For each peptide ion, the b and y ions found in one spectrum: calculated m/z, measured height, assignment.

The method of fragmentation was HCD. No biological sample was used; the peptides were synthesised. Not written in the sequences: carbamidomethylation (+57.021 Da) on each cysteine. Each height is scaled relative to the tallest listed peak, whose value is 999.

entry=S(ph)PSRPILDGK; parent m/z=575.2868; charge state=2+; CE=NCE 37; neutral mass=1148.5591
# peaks
147.113:250 y1
204.134:999 y2
319.161:240 y3
432.245:80 y4
491.788:190 y9^2+
508.192:20 b4
642.382:80 y6
798.483:40 y7
885.515:50 y8
946.439:50 b8

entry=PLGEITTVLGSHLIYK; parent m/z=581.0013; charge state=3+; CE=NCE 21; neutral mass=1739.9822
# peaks
147.113:50 y1
211.144:250 b2
268.166:20 b3
310.176:80 y2
409.232:60 y7^2+
423.260:20 y3
465.774:140 y8^2+
510.292:40 b5
515.308:30 y9^2+
536.344:20 y4
565.832:30 y10^2+
603.330:40 b12^2+
611.340:30 b6
616.356:90 y11^2+
659.872:80 b13^2+
672.898:80 y12^2+
673.403:80 y5
712.388:90 b7
716.414:100 b14^2+
737.419:30 y13^2+
760.435:50 y6
765.930:999 y14^2+
797.946:50 b15^2+
811.456:110 b8
817.457:340 y7
822.472:240 y15^2+
930.541:150 y8
1029.609:20 y9
1130.657:20 y10

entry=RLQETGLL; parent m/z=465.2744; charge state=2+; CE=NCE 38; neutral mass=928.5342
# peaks
132.102:420 y1
245.186:50 y2
270.192:60 b2
398.251:160 b3
527.294:130 b4
628.341:70 b5
685.363:999 b6
798.447:150 b7

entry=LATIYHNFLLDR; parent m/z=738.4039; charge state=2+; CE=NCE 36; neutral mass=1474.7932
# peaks
175.119:619 y1
185.128:569 b2
286.176:679 b3
290.146:90 y2
399.260:30 b4
403.230:120 y3
457.746:480 y7^2+
516.314:170 y4
539.277:210 y8^2+
562.324:20 b5
595.819:40 y9^2+
646.343:100 y10^2+
663.382:320 y5
681.862:60 y11^2+
699.382:30 b6
777.425:899 y6
813.425:30 b7
914.484:979 y7
960.494:30 b8
1073.578:10 b9
1077.548:999 y8
1190.632:210 y9
1291.679:160 y10
1362.716:40 y11

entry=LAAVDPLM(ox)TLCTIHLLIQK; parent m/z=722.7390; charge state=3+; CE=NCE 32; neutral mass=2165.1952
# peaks
147.113:70 y1
185.128:909 b2
256.166:689 b3
275.171:170 y2
355.234:60 b4
388.255:160 y3
470.261:100 b5
501.340:160 y4
563.326:20 y9^2+
614.424:110 y5
670.392:80 y11^2+
743.910:190 y12^2+
751.482:120 y6
800.452:160 y13^2+
848.978:999 y14^2+
864.567:30 y7
906.492:450 y15^2+
928.481:30 b9
956.026:90 y16^2+
965.614:140 y8
991.544:130 y17^2+
1027.063:70 y18^2+
1125.645:250 y9
1238.729:150 y10
1339.777:160 y11
1486.812:70 y12

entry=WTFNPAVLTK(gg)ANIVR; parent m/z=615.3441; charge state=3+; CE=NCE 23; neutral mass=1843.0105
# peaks
175.119:90 y1
274.187:100 y2
288.134:360 b2
387.271:40 y3
407.748:80 y6^2+
458.272:240 y7^2+
501.314:140 y4
514.814:280 y8^2+
549.246:90 b4
564.348:60 y9^2+
572.352:260 y5
636.840:10 b10^2+
646.298:10 b5
648.393:539 y11^2+
672.359:10 b11^2+
705.415:240 y12^2+
717.336:70 b6
778.949:999 y13^2+
785.922:20 b13^2+
814.489:130 y6
816.404:120 b7
829.473:460 y14^2+
835.457:30 b14^2+
915.537:170 y7
929.488:270 b8
1028.621:140 y8
1127.690:60 y9
1295.779:20 y11